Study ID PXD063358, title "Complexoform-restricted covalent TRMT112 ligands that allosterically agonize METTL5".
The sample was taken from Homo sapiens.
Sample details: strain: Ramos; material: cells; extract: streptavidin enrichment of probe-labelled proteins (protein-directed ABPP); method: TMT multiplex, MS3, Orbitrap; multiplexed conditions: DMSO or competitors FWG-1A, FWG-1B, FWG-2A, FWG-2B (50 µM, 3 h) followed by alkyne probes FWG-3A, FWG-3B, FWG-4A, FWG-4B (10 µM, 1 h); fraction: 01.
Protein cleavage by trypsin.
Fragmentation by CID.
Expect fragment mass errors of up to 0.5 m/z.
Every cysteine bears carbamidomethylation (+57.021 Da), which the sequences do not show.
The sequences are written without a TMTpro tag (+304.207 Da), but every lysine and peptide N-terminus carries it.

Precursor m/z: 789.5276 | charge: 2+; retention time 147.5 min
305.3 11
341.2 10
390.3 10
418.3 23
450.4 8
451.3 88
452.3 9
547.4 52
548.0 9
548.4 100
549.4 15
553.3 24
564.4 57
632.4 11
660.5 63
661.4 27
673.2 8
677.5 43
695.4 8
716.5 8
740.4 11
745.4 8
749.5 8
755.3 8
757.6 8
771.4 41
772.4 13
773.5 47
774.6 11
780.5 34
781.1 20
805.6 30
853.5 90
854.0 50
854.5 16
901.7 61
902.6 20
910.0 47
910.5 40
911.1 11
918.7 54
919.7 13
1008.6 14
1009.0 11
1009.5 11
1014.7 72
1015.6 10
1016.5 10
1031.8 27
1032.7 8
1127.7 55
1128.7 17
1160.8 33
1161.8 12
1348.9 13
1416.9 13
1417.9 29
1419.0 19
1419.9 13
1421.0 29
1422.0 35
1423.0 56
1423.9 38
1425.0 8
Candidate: LEILQLLK (low, 50%); LEILQIIK (low, 50%)
Neutral mass: 1577.041 Da
Annotation under the best match: y1 (451.3); y2 (564.4); y3 (677.5); y4 (805.6); y5 (918.7); y6 (1031.8); y7 (1160.8); b1 (418.3); b2 (547.4); b3 (660.5); b4 (773.5); b5 (901.7); b6 (1014.7); b7 (1127.7); a1 (390.3); a3 (632.4); precursor-H2O 2+ (780.5); y1 isotope (452.3); b3 isotope (661.4); b4 isotope (774.6); b5 isotope (902.6); y5 isotope (919.7); b6 isotope (1015.6); y6 isotope (1032.7); b7 isotope (1128.7); y7 isotope (1161.8)